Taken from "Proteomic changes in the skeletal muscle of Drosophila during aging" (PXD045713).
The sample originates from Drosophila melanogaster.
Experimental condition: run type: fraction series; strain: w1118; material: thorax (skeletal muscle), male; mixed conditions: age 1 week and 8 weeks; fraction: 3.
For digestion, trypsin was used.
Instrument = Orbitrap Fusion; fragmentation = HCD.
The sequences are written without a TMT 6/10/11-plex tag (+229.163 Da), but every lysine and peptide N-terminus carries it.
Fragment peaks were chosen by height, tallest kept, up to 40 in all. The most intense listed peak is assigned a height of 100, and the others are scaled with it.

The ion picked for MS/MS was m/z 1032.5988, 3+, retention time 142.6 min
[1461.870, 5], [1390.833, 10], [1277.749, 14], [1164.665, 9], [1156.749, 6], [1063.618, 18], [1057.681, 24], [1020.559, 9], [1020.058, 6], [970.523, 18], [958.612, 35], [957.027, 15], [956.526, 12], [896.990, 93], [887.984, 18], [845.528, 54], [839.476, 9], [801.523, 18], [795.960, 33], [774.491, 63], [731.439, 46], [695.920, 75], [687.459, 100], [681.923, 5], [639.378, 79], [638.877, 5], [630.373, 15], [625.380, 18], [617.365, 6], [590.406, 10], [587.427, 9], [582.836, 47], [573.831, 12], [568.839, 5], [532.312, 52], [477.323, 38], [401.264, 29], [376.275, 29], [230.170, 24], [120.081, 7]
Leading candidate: KVDFDTLLAESDFVVIASPLTK
Estimated probability: 0.99
Molecular formula: C135[13C]12H238N27[15N]3O41; Error: -0.9 ppm; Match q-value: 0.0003; Precursor neutral mass: 3094.775 Da; Residues the ladder does not order: V2-D3, F4-D5
Peaks accounted for:
120.08,F immonium
230.17,intact tag
376.28,y1
401.26,b3 2+
477.32,y2
532.31,b5 2+
573.83,b6-H2O 2+
582.84,b6 2+
587.43,b1
590.41,y3
630.37,b7-H2O 2+
639.38,b7 2+
687.46,y4
695.92,b8 2+
731.44,b9 2+
774.49,y5
795.96,b10 2+
801.52,b3
839.48,b11 2+
845.53,y6
887.98,b12-H2O 2+
896.99,b12 2+
958.61,y7
970.52,b13 2+
1020.06,b14 2+
1020.56,b14 2+ 13C
1057.68,y8
1063.62,b5
1156.75,y9
1164.67,b6
1277.75,b7
1390.83,b8
1461.87,b9